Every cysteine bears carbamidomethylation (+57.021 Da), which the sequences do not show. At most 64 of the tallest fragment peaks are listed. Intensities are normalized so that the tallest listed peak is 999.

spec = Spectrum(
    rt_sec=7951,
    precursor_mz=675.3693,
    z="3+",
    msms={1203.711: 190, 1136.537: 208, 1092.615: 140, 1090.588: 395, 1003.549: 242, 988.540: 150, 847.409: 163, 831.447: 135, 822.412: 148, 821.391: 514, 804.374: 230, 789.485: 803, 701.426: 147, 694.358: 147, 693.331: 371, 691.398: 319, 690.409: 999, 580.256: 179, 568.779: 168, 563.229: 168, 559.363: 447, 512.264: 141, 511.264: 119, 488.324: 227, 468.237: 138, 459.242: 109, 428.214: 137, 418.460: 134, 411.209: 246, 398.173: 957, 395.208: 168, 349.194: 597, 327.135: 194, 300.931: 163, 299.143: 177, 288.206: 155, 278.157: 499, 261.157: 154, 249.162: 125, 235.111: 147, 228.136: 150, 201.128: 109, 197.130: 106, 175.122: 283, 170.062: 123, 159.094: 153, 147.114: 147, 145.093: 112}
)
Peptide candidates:
#1 QHQDALQISDVVMASLLR [0.99]
Modified residues: none
Molecular formula: C86H146N26O28S
Calculated mass: 2023.0521 Da
Error: +16.8 ppm
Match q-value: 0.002
Peptide ends: one end was not made by the enzyme
Order taken from the database: Q1-A5, S15-L16
Labelled peaks: 690.409: y6 | 789.485: y7 | 821.391: b7 | 559.363: y5 | 1090.588: y10 | 693.331: b6 | 175.122: y1 | 411.209: b7^2+ | 1003.549: y9 | 804.374: b7-NH3 | 488.324: y4 | 1136.537: b10 | 1203.711: y11 | 580.256: b5 | 563.229: b5-NH3 | 568.779: b10^2+ | 288.206: y2 | 511.264: b9^2+

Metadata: Biological source: Homo sapiens. Sample details: strain: HK-2; material: cells; treatment: sodium oxalate. Enzyme: trypsin. Instrument: Q Exactive, HCD.